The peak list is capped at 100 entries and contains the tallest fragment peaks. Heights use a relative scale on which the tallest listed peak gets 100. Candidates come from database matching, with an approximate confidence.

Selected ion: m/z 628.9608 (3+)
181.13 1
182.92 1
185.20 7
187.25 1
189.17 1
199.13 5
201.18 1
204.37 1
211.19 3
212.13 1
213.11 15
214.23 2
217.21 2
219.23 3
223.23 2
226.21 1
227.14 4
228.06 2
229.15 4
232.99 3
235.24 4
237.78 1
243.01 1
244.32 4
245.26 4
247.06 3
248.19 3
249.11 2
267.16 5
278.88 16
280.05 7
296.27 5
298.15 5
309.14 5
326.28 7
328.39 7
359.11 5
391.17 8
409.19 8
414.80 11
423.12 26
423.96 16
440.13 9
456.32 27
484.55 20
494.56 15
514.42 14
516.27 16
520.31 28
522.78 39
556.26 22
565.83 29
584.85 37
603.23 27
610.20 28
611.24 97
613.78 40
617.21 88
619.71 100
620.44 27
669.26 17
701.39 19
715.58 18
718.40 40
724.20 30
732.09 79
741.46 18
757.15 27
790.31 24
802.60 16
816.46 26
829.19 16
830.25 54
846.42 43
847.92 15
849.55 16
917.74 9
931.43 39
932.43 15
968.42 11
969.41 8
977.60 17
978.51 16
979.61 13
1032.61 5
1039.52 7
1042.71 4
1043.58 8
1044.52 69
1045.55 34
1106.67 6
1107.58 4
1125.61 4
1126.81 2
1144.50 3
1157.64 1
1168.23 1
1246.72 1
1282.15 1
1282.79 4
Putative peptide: FFQPTEM(ox)AAQDFFQR(+6) - 0.99
Elemental formula: C80[13C]6H119N21O25S
Monoisotopic mass: 1883.8608 Da
Share of listed intensity explained: 21%
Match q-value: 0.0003
From protein: AP-2 complex subunit alpha-1 (AP2A1, O95782)
Measured neutral mass: 1883.861 Da
Order not fixed by the main ion series: F1-Q3, T5-A8, D11-F12
Peaks accounted for: y1 (181.13); a2 (267.16); y2 (309.14); b3 (423.12); y3 (456.32); b4 (520.31); y4 or b5-H2O (603.23); y5-NH3 (701.39); b12++ (715.58); y5 (718.40); y12++ (732.09); y6 (846.42); b8 (968.42); b8 iso1 (969.41); b9 (1039.52)

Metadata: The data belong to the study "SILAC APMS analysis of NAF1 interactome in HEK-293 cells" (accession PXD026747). Organism of origin: Homo sapiens. Conditions of this sample: strain: Flp-In T-REx 293; material: cells; time: 3 h induction. Peptides were produced with trypsin as the protease. Spectra were acquired on LTQ Orbitrap Elite. Low-resolution MS/MS; allow 0.5 m/z on fragment masses.